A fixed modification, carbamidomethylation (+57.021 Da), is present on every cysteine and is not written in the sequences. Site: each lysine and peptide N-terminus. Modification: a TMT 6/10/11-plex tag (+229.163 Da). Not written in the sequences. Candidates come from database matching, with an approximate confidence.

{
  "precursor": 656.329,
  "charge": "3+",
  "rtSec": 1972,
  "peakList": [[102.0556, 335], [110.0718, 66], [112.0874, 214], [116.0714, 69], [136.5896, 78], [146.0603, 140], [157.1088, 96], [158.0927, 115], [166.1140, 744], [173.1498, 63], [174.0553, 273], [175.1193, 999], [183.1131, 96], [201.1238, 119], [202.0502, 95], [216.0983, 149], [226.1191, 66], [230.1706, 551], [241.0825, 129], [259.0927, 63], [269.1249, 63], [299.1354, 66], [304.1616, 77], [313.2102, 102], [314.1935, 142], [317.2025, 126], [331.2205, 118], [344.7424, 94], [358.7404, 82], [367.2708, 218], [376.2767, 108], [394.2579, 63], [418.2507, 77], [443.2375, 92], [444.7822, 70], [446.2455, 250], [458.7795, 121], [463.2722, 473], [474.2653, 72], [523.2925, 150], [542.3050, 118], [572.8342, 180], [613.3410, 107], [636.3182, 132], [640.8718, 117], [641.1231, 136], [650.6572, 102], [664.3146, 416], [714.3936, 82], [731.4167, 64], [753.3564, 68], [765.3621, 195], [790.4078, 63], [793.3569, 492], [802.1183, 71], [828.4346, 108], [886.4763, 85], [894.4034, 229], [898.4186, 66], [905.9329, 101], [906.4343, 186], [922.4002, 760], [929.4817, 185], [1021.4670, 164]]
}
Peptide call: SEW[+31.9898]EEVTNTAVERR
Probability: 90%
Close rivals: none
Modifications: dioxidation on W3; Monoisotopic mass: 1965.9595 Da; From protein: Titin (Ttn, A2ASS6); Protein positions: 17333-17346; Organism: Mus musculus; Neutral mass: 1965.965 Da; Order not shown by the fragments: T7-N8, T9-E12
Explained peaks:
102.0556	imm E
112.0874	imm R-NH3
157.1088	y1-H2O
158.0927	y1-NH3
166.1140	y2^2+
175.1193	y1
183.1131	int VT-H2O
201.1238	int VT
216.0983	int TN
230.1706	whole tag
241.0825	int EE-H2O
259.0927	int EE
313.2102	y2-H2O
314.1935	y2-NH3
317.2025	b1
331.2205	y2
418.2507	a2
443.2375	y3-NH3
446.2455	b2
523.2925	y9^2+
542.3050	y4-NH3
613.3410	y5-NH3
636.3182	a3
650.6572	p-NH3^3+
664.3146	b3
714.3936	y6-NH3
731.4167	y6
765.3621	a4
793.3569	b4
828.4346	y7-NH3
894.4034	a5
922.4002	b5
929.4817	y8-NH3
1021.4670	b6

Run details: Organism(s): Mus musculus. Sample details: strain: C57BL/6 background; material: tibialis anterior muscle; health: mixed: healthy and Duchenne muscular dystrophy models; time: 16 weeks of age; multiplexed genotypes: wild type, mdx, mdx52 (3 mice each); fraction: IEF fraction 46. Proteolysis was carried out with trypsin. Spectra were recorded on Q Exactive using HCD fragmentation.